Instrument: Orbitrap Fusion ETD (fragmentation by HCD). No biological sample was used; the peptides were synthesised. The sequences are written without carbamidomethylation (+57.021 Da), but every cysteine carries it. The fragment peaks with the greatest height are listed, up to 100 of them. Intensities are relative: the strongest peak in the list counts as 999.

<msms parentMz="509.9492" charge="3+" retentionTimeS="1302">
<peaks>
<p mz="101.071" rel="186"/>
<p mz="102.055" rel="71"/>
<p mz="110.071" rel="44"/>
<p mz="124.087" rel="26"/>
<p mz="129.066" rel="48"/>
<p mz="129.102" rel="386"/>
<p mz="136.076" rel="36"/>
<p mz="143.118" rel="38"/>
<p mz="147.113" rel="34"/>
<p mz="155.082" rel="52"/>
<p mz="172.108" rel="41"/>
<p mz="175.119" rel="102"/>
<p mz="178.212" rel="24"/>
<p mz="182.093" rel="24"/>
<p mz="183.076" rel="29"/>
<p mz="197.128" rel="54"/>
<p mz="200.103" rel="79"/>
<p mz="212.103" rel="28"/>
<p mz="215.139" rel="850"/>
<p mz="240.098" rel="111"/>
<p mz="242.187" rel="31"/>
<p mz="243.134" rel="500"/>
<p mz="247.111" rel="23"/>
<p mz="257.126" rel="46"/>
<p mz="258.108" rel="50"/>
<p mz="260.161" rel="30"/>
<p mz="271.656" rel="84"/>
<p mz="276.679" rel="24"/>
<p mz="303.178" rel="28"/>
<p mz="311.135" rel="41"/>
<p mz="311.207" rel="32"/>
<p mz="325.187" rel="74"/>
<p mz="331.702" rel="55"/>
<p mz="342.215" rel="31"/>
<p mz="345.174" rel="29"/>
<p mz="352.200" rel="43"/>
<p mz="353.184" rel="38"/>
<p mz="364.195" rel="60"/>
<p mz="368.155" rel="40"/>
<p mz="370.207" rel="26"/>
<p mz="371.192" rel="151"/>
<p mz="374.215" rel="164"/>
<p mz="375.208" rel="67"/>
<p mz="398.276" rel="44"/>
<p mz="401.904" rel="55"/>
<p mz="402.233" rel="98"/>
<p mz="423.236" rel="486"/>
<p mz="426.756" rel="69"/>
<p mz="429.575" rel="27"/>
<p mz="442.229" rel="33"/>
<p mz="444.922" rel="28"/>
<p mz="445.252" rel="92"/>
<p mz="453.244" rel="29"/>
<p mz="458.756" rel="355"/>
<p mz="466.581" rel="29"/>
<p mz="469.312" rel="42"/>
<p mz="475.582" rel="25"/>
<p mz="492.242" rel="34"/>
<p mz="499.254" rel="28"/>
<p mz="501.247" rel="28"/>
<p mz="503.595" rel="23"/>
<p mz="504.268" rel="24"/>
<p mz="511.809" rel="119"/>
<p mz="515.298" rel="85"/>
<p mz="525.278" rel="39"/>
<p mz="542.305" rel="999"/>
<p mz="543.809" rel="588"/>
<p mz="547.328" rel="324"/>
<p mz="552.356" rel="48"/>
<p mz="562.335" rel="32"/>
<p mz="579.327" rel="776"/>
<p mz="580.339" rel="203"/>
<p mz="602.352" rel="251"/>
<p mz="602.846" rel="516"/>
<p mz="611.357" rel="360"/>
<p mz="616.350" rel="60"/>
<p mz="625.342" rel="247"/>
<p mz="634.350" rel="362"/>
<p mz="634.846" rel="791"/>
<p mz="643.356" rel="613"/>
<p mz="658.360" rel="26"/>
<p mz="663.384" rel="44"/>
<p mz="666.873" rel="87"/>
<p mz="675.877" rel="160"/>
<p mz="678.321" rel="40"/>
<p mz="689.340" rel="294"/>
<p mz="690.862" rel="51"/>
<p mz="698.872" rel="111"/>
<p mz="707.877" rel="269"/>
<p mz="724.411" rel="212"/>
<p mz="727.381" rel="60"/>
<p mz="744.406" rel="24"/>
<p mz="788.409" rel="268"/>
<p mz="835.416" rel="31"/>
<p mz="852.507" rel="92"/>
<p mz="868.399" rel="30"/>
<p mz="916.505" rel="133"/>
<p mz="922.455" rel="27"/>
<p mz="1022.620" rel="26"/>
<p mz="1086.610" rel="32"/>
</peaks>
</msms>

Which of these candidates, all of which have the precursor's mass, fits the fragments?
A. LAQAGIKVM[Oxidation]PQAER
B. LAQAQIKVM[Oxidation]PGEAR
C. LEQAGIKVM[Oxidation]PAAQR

Which one? C, LEQAGIKVM[Oxidation]PAAQR.

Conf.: secure
Annotated peaks:
| m/z | ion |
|---|---|
| 542.305 | y5 |
| 215.139 | a2 |
| 634.846 | y12-NH3²⁺ |
| 579.327 | y11²⁺ |
| 643.356 | y12²⁺ |
| 543.809 | y10²⁺ |
| 243.134 | b2 |
| 611.357 | y12-CH4SO²⁺ |
| 458.756 | y8²⁺ |
| 547.328 | y11-CH4SO²⁺ |
| 689.340 | y6 |
| 707.877 | y13²⁺ |
| 788.409 | y7 |
| 625.342 | y6-CH4SO |
| 724.411 | y7-CH4SO |
| 101.071 | immonium Q |
| 374.215 | y3 |
| 675.877 | y13-CH4SO²⁺ |
| 371.192 | b3 |
| 916.505 | y8 |
| 511.809 | y10-CH4SO²⁺ |
| 698.872 | y13-H2O²⁺ |
| 240.098 | internal-EQ-H2O |
| 175.119 | y1 |
| 852.507 | y8-CH4SO |
| 445.252 | y4 |
| 515.298 | y9²⁺ |
| 271.656 | y5²⁺ |
| 200.103 | internal-QA |
| 102.055 | immonium E |
| 426.756 | y8-CH4SO²⁺ |
| 375.208 | internal-KVM[Oxidation] |
| 258.108 | internal-EQ |
| 129.066 | internal-AG |
| 257.126 | internal-QAG |
| 398.276 | internal-GIKV |
| 172.108 | internal-QA-CO |
| 525.278 | y5-NH3 |
| 353.184 | b3-H2O |
| 442.229 | b4 |
| 1086.610 | y10 |
| 242.187 | internal-IK |
| 345.174 | y6²⁺ |
| 499.254 | b5 |
| 303.178 | y2 |
| 370.207 | internal-QAGI |
| 1022.620 | y10-CH4SO |
| 504.268 | p-NH3³⁺ |
| 247.111 | internal-VM[Oxidation] |